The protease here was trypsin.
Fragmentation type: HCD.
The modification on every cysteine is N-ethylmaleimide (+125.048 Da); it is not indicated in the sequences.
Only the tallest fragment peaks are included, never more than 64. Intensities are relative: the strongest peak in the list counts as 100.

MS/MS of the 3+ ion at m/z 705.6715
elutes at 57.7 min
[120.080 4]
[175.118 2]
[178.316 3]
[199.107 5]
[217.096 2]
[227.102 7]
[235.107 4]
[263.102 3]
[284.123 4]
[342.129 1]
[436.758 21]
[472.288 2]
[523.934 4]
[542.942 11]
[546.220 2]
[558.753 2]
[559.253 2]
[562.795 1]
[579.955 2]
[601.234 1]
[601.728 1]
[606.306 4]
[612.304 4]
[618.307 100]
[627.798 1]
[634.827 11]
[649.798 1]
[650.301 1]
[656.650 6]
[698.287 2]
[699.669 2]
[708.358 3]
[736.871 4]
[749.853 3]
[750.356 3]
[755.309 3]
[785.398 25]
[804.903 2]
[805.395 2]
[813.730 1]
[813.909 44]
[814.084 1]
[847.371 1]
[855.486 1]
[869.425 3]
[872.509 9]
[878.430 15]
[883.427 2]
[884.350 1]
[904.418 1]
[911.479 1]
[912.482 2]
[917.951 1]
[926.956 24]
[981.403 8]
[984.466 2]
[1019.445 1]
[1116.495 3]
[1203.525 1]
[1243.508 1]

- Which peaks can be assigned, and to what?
  y1 = 175.118; y4 = 472.288; y7 = 872.509; y7²⁺ = 436.758; y9²⁺ = 562.795; y11²⁺ = 634.827; y12²⁺ = 708.358; y13²⁺ = 736.871; y14²⁺ = 785.398; y15²⁺ = 813.909; y16²⁺ = 878.430; y17²⁺ = 926.956; y17³⁺ = 618.307; y18²⁺ = 984.466; y18³⁺ = 656.650; b2 = 263.102; b5 = 546.220; b8 = 847.371; b12 = 1243.508; y7-NH3 = 855.486; y15-H2O²⁺ = 804.903; y15-NH3²⁺ = 805.395; y16-H2O²⁺ = 869.425; y17-H2O²⁺ = 917.951; a2 = 235.107; parent-H2O³⁺ = 699.669; int. PE-CO = 199.107; int. PE = 227.102; int. PEG = 284.123; int. DPE = 342.129; Imm-F = 120.080

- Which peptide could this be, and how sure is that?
  * FDPEGPGFGSHDPFRPISR (99%)